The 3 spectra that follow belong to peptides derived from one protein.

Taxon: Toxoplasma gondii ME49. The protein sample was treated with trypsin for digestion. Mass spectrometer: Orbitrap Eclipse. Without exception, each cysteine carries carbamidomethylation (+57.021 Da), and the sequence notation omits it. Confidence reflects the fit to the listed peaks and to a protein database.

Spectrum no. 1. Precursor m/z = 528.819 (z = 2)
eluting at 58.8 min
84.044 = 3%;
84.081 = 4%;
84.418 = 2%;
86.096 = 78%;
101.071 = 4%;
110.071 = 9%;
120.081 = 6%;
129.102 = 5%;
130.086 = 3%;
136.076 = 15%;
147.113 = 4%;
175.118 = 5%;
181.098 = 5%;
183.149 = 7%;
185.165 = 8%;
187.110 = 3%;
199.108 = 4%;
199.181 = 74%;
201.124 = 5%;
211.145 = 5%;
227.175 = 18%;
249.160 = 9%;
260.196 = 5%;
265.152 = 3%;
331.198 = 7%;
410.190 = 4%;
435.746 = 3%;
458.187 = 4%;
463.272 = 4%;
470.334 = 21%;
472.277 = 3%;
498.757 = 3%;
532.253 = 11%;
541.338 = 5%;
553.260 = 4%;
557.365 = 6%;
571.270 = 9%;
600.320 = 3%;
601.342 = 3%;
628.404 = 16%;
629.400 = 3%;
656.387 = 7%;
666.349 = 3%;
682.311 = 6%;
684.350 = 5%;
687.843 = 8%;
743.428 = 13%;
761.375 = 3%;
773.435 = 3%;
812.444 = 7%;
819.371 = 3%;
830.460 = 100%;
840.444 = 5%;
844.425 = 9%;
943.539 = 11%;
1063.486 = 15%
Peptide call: LLSDASPILK, 99%
Labelled peaks:
147.113 y1
260.196 y2
470.334 y4
557.365 y5
628.404 y6
743.428 y7
830.460 y8
943.539 y9
472.277 y9 2+
227.175 b2
684.350 b7
129.102 y1-H2O
130.086 y1-NH3
812.444 y8-H2O
463.272 y9-H2O 2+
666.349 b7-H2O
199.181 a2
183.149 internal-PI-CO
201.124 internal-LS
211.145 internal-PI
84.081 imm(K-NH3)
86.096 imm(L/I)

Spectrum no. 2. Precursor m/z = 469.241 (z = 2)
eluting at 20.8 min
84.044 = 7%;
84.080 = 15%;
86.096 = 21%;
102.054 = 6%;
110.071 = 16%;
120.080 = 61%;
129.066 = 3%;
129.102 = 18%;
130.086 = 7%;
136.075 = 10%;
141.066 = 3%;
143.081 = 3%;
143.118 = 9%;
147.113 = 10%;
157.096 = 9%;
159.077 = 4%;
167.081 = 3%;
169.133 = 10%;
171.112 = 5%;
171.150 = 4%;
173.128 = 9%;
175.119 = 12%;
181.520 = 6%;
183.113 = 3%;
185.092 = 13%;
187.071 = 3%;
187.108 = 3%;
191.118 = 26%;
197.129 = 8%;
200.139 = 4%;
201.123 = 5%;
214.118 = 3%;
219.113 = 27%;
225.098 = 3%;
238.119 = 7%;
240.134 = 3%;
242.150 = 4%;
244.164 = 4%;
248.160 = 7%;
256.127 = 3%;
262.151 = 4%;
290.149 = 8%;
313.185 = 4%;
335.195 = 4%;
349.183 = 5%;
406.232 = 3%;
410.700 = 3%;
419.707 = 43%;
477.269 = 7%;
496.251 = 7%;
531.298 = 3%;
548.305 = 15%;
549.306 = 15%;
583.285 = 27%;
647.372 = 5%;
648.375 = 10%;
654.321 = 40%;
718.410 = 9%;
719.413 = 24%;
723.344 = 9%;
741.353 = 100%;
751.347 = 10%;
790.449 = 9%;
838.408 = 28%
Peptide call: VPSASFSSR, 99%
Labelled peaks:
175.119 y1
262.151 y2
349.183 y3
496.251 y4
583.285 y5
654.321 y6
741.353 y7
838.408 y8
419.707 y8 2+
197.129 b2
723.344 y7-H2O
410.700 y8-H2O 2+
169.133 a2
141.066 internal-SA-H2O
157.096 internal-PS-CO
159.077 internal-SA
167.081 internal-PS-H2O
185.092 internal-PS
238.119 internal-PSA-H2O
256.127 internal-PSA
120.080 imm(F)
Another precursor seems to contribute: FAAVAAASTK, charge 2, m/z 468.76; its peaks: y1 147.113, b2 219.113, y2 248.160, b3 290.149, y3 335.195, y4 406.232, y5 477.269, y6 548.305, y7 647.372, y8 718.410

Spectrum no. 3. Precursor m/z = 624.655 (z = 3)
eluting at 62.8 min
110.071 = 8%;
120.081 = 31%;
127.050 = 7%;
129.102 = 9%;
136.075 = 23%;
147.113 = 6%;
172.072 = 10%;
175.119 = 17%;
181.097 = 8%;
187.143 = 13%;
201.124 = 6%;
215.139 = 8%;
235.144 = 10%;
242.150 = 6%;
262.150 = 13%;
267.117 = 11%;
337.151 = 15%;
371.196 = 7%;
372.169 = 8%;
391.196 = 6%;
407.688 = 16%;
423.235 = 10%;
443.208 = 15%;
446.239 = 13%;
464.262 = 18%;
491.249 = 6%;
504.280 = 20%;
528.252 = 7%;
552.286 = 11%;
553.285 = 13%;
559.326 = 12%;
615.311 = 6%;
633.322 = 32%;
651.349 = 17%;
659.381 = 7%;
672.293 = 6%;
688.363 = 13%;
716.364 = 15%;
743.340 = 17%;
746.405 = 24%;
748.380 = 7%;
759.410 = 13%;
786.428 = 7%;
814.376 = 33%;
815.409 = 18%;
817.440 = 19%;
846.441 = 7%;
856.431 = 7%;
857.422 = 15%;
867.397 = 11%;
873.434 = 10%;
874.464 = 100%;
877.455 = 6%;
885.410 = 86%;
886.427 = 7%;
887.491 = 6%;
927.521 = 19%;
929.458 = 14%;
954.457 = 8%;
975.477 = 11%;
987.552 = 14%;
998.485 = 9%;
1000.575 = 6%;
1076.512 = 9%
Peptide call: QREEEAAAIGALELESR, 99%
Labelled peaks:
175.119 y1
262.150 y2
391.196 y3
504.280 y4
633.322 y5
746.405 y6
817.440 y7
874.464 y8
987.552 y9
672.293 b5
743.340 b6
372.169 b6 2+
814.376 b7
407.688 b7 2+
885.410 b8
443.208 b8 2+
998.485 b9
528.252 b10 2+
615.311 y5-H2O
857.422 y8-NH3
867.397 b8-H2O
242.150 internal-AIG
371.196 internal-GALE

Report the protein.
Uncharacterized protein (TGME49_275490, S8EZ80).